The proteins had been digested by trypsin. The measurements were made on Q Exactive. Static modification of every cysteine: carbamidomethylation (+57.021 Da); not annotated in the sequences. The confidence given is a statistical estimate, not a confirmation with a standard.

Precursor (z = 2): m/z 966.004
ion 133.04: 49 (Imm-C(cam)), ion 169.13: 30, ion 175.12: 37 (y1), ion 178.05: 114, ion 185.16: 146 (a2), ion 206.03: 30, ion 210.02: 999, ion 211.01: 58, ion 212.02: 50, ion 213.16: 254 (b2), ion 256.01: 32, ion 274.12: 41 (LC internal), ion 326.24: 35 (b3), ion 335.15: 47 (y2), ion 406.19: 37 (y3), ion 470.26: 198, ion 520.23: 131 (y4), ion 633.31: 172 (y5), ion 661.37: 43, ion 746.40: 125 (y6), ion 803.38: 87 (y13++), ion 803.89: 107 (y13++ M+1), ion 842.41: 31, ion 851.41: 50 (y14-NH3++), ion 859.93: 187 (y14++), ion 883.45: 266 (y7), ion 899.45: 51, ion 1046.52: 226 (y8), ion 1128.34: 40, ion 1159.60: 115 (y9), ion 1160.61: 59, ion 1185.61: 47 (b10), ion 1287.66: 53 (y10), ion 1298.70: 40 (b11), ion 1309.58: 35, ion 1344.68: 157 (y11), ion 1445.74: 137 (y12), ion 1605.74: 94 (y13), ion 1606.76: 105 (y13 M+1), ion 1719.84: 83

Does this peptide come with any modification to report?
No reportable modification.

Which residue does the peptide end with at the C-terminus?
Residue: arginine (R).

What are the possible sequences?
LVLCTGQLYHILNACR
Confidence in the match: 99%